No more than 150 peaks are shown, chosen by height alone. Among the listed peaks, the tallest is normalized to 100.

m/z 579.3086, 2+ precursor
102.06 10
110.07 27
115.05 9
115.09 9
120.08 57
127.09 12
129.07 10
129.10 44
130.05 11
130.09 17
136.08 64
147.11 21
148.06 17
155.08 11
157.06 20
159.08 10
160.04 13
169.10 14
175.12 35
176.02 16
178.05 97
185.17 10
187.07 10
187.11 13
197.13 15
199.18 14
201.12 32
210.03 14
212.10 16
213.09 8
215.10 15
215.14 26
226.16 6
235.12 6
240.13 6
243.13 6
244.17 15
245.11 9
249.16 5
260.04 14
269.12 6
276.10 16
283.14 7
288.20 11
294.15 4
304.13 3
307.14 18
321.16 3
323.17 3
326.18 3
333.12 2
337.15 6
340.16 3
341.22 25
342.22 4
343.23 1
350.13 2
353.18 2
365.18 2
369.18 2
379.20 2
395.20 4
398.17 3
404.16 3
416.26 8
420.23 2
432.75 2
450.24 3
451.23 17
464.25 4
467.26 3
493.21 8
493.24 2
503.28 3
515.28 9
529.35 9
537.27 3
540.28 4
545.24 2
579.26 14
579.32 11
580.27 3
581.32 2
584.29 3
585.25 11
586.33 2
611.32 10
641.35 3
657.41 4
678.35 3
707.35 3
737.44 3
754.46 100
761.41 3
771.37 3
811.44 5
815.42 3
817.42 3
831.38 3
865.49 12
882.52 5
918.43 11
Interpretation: AGM(ox)QPQLQIR
How sure: 99%
Mods: oxidation on M3; Formula: C48H84N16O15S; Bond coverage: 8 of 9; Species: Mus musculus; Measured neutral mass: 1156.603 Da; Residues whose order the peaks leave open: A1-G2
Annotation:
m/z 129.07: b2
m/z 175.12: y1
m/z 212.10: b3-CH4SO
m/z 276.10: b3
m/z 288.20: y2
m/z 340.16: b4-CH4SO
m/z 404.16: b4
m/z 416.26: y3
m/z 515.28: y8^2
m/z 529.35: y4
m/z 657.41: y5
m/z 737.44: y6-NH3
m/z 754.46: y6
m/z 865.49: y7-NH3
m/z 882.52: y7

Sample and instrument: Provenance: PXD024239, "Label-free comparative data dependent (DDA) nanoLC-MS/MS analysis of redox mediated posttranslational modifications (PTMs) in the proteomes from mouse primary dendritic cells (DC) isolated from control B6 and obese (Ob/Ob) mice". The sample derives from Mus musculus. The peptides result from digestion with trypsin. Instrument for these spectra: Q Exactive HF.